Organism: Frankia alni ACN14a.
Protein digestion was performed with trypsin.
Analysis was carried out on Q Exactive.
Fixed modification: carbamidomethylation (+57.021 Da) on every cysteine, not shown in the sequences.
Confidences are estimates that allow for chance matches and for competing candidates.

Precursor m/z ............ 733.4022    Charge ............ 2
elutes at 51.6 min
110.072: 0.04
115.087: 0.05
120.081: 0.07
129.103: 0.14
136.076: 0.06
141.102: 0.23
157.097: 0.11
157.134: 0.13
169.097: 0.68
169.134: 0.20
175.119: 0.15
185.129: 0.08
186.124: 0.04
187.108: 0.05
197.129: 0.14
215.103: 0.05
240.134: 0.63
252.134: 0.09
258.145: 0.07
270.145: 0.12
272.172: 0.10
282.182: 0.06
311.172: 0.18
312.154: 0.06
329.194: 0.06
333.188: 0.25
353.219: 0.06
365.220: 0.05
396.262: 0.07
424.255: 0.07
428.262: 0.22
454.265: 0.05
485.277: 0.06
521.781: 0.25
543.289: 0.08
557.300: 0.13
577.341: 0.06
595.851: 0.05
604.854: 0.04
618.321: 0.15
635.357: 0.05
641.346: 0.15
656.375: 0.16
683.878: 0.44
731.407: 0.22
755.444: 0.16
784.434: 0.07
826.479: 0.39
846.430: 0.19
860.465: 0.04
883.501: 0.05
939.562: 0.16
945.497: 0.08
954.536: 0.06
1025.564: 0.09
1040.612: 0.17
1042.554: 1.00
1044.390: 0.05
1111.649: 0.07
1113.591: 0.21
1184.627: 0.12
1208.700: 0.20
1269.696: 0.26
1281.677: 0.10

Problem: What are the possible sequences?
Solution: ALPAAPVDLGIDGTR [99%]

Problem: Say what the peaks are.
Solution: 157.13: a2; 175.12: y1; 185.13: b2; 240.13: int. PAA; 282.18: b3; 312.15: int. PVD; 333.19: y3; 353.22: b4; 396.26: a5; 424.26: b5; 521.78: y10²⁺; 543.29: y5-H2O; 557.30: y11²⁺; 618.32: y6; 641.35: y13²⁺; 731.41: y7; 846.43: y8; 945.50: y9; 1042.55: y10; 1113.59: y11; 1184.63: y12; 1281.68: y13
Probable second peptide in the scan: GVTPATIAVIDGVPR, charge 2, m/z 733.42; its peaks: 157.10: b2; 258.15: b3; 272.17: y2; 428.26: y4; 656.38: y6; 755.44: y7; 826.48: y8; 939.56: y9; 1040.61: y10; 1111.65: y11; 1208.70: y12